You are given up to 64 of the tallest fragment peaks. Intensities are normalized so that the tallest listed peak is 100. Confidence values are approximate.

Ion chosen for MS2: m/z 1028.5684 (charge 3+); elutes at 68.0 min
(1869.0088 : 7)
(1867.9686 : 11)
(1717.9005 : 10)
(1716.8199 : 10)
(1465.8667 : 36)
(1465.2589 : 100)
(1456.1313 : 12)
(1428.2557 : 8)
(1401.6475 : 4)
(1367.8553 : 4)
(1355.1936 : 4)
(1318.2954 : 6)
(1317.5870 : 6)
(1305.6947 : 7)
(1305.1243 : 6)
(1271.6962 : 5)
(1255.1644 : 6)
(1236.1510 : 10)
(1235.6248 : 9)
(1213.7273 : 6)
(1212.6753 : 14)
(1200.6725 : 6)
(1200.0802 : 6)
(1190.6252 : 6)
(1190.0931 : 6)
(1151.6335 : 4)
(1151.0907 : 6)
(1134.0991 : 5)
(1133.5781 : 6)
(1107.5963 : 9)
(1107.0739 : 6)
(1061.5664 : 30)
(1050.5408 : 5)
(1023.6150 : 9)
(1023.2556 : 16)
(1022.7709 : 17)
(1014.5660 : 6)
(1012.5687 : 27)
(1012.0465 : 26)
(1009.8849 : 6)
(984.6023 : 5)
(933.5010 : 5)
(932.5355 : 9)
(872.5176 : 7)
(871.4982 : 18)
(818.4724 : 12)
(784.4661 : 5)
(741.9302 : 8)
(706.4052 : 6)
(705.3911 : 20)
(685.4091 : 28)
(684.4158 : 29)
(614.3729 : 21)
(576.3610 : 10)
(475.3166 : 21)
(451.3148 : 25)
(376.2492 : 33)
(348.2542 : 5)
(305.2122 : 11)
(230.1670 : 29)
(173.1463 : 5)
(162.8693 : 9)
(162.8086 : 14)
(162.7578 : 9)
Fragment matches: y1 at 451.31; y2 at 614.37; y3 at 685.41; y4 at 784.47; y5 at 871.50; y6 at 984.60; y9 at 1367.86; y9 2+ at 684.42; y10 2+ at 741.93; y15 2+ at 1012.05; y17 2+ at 1133.58; b1 at 376.25; b2 at 475.32; b3 at 576.36; b4 at 705.39; b5 at 818.47; b6 at 932.54; b7 at 1061.57; b9 at 1271.70; b13 at 1716.82; b16 2+ at 1050.54; b17 2+ at 1107.07; b20 2+ at 1235.62; a1 at 348.25; intact tag at 305.21
Leading candidate: [+304.2071]-AVTELNEPLSNEDRNLLSVAYK[+304.2071]
Confidence in the match: 0.90
Other contenders: nothing close
Modifications: a TMTpro tag on the N-terminus and a TMTpro tag on K22
Elemental formula: C123[13C]14H225N31[15N]4O44
Calculated monoisotopic mass: 3082.6796 Da
Share of listed intensity explained: 44%
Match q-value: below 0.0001
Order taken from the database: P8-L9, S10-E12, R14-L16

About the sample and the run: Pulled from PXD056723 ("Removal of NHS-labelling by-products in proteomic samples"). Species in the dataset: Homo sapiens and Bos taurus. Sample conditions: strain: Expi293; material: cell line tryptic peptides; treatment: Tris quench. enzyme=trypsin. How were the spectra acquired? On Orbitrap Ascend, using HCD.